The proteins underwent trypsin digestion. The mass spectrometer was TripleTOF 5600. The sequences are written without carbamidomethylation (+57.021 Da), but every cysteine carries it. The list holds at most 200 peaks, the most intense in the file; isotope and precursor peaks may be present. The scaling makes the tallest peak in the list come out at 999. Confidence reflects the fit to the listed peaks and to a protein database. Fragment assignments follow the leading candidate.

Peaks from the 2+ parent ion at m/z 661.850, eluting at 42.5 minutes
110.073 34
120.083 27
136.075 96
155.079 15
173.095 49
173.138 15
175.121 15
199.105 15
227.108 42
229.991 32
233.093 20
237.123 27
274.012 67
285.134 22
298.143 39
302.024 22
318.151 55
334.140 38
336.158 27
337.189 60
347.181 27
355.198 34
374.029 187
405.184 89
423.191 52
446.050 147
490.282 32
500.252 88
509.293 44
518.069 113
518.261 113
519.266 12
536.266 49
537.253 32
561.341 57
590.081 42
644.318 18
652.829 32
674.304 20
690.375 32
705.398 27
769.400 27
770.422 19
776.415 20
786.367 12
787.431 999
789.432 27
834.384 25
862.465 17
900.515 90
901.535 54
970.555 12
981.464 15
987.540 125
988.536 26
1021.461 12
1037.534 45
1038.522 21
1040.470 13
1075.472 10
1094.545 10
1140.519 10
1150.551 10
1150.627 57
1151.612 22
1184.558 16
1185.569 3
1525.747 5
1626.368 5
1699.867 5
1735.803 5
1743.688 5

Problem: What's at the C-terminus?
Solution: Arginine, symbol R.

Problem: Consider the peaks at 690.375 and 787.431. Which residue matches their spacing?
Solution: Subtraction gives 97.056, which matches the residue mass of proline (P) (97.053).

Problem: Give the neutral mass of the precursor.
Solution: 1321.685 Da = 2 × (m/z − 1.00728).

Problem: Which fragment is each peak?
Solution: 175.12 y1 +R; 561.34 y5; 690.38 y6 +E; 787.43 y7 +P; 900.52 y8 +L; 987.54 y9 +S; 1150.63 y10 +Y; 173.10 b2 +AT; 336.16 b3 +Y; 423.19 b4 +S; 536.27 b5 +L; 337.19 y6-NH3 2+; 770.42 y7-NH3; 155.08 b2-H2O; 318.15 b3-H2O; 405.18 b4-H2O; 518.26 b5-H2O; 298.14 int. PEA; 136.08 immonium Y; 519.27 b5-H2O M+1; 988.54 y9 M+1

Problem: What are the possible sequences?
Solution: {"ATYSLPEATTLR": "near certain, 99%"}

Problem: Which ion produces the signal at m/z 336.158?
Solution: You are looking at b3 at m/z 336.158, which corresponds to the first 3 residues (ATY), charge 1+.

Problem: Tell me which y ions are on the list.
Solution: y1, y5, y6, y7, y8, y9 and y10.